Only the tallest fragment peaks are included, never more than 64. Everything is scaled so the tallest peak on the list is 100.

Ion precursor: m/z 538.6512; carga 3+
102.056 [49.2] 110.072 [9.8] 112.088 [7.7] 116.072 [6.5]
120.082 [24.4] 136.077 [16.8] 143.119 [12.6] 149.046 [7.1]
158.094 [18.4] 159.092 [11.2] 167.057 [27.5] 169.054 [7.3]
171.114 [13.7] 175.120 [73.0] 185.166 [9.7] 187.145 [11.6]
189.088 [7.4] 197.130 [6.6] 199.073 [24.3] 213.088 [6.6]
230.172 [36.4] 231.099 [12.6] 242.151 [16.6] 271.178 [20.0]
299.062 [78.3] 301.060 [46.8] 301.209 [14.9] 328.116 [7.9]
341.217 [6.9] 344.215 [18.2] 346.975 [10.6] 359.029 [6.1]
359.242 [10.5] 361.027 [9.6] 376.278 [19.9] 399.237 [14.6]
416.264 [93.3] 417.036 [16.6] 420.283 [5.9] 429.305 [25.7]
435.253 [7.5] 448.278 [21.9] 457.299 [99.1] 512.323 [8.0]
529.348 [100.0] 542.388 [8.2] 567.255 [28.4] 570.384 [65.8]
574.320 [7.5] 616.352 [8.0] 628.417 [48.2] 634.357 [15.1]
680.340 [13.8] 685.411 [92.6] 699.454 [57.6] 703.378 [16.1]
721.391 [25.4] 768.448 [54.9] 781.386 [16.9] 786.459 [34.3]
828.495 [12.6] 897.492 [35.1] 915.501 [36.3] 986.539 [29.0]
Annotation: 175.120 -> y1 +R; 359.242 -> y3 +AL; 416.264 -> y4 +G; 529.348 -> y5 +I; 628.417 -> y6 +V; 699.454 -> y7 +A; 828.495 -> y8 +E; 344.215 -> b2 +[+229.1629]-GG; 457.299 -> b3 +L; 570.384 -> b4 +I; 685.411 -> b5 +D; 786.459 -> b6 +T; 915.501 -> b7 +E; 986.539 -> b8 +A; 158.094 -> y1-NH3; 271.178 -> y2-NH3; 399.237 -> y4-NH3; 512.323 -> y5-NH3; 768.448 -> b6-H2O; 897.492 -> b7-H2O; 429.305 -> a3; 542.388 -> a4; 143.119 -> int(GL-CO); 171.114 -> int(GL); 213.088 -> int(TE-H2O); 231.099 -> int(TE); 242.151 -> int(IGA); 341.217 -> int(AVIG); 102.056 -> immonium E; 112.088 -> immonium R-NH3; 230.172 -> intact tag
Peptide: [+229.1629]-GGLIDTEAVIGALR
ID confidence: 99%
Mods: a TMT 6/10/11-plex tag on the N-terminus
Formula: C68[13C]4H125N18[15N]O22
Theoretical neutral mass: 1612.9351 Da
Precursor error: -2.1 ppm
Matched intensity: 67%
Cleavages seen: 11 of 13
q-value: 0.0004
Source protein: 2-hydroxyacid dehydrogenase (ldhA2, Q0KB10)
Protein's organism: Cupriavidus necator
Order taken from the database: G1-G2, A12-L13

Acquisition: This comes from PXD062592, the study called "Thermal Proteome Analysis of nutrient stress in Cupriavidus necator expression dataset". The sample was obtained from Cupriavidus necator H16. Digestion: trypsin. Recorded on Q Exactive. Fragment m/z values are singly charged equivalents where a charge could be assigned, and as recorded otherwise.